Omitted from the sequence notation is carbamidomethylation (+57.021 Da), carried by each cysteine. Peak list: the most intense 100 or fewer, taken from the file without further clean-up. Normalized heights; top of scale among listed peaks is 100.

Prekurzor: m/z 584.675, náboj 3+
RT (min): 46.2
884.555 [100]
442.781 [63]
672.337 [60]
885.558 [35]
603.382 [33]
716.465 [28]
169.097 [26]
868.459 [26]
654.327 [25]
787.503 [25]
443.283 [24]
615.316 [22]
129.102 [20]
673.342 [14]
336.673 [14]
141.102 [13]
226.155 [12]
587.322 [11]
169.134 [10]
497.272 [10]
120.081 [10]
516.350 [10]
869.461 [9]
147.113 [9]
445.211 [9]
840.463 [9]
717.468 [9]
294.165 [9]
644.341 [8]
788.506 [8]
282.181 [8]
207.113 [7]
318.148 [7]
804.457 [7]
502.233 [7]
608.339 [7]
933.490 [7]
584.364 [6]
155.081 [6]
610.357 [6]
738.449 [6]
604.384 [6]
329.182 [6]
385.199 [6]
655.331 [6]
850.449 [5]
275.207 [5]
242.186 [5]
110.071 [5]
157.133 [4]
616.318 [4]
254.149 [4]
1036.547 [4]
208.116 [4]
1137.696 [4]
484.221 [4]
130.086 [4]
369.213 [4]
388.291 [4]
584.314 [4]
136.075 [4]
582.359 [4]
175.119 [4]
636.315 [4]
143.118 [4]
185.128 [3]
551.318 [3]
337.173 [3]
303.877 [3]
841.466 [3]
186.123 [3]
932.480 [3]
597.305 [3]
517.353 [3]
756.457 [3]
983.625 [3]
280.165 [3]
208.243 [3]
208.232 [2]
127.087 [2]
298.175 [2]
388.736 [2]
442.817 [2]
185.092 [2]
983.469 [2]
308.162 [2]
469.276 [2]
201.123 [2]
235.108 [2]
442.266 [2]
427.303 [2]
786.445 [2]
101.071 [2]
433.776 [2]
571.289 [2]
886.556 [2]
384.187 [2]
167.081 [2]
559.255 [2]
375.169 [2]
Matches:
1. PSIM(ox)GIGPVPAISGALKK: very high, 99%
Mods: oxidation on M4 | Chemical formula: C79H138N20O22S | Calculated mass: 1751.0015 Da | Taxon: Homo sapiens | Measured neutral mass: 1751.003 Da | Cleavage: one end was not made by the enzyme
Assignments: 127.09 int(GP-CO), 129.10 y1-H2O, 130.09 y1-NH3, 141.10 int(PA-CO), 147.11 y1, 155.08 int(GP), 157.13 int(AI-CO), 167.08 b2-H2O, 169.10 int(PA), 185.09 b2, 185.13 int(AI), 201.12 int(SI), 242.19 int(LK), 254.15 int(GPV), 275.21 y2, 280.17 b3-H2O, 282.18 int(PAI), 298.18 b3, 318.15 int(IM(ox)G), 329.18 int(AISG), 369.21 int(PAIS), 375.17 int(M(ox)GIG), 388.29 y3, 433.78 y9-H2O++, 442.78 y9++, 443.28 y9++ isotope, 445.21 b4, 484.22 b5-H2O, 497.27 int(PAISGA), 502.23 b5, 516.35 y5, 517.35 y5 isotope, 551.32 b6-CH4SO, 587.32 a6, 597.31 b6-H2O, 603.38 y6, 604.38 y6 isotope, 608.34 b7-CH4SO, 615.32 b6, 616.32 b6 isotope, 644.34 a7, 654.33 b7-H2O, 655.33 b7-H2O isotope, 672.34 b7, 673.34 b7 isotope, 716.47 y7, 717.47 y7 isotope, 787.50 y8, 788.51 y8 isotope, 804.46 b9-CH4SO, 840.46 a9, 841.47 a9 isotope, 850.45 b9-H2O, 868.46 b9, 869.46 b9 isotope, 884.56 y9, 885.56 y9 isotope, 886.56 y9 2nd isotope, 983.63 y10, 1036.55 b11, 1137.70 y12

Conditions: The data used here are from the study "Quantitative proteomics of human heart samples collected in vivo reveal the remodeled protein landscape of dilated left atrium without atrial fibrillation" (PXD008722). Sample origin: Homo sapiens. Sample conditions: material: right atrium biopsy; clinical group: mitral valve regurgitation; fraction: 7. Proteolysis was carried out with trypsin. Recorded with HCD fragmentation (instrument: Q Exactive).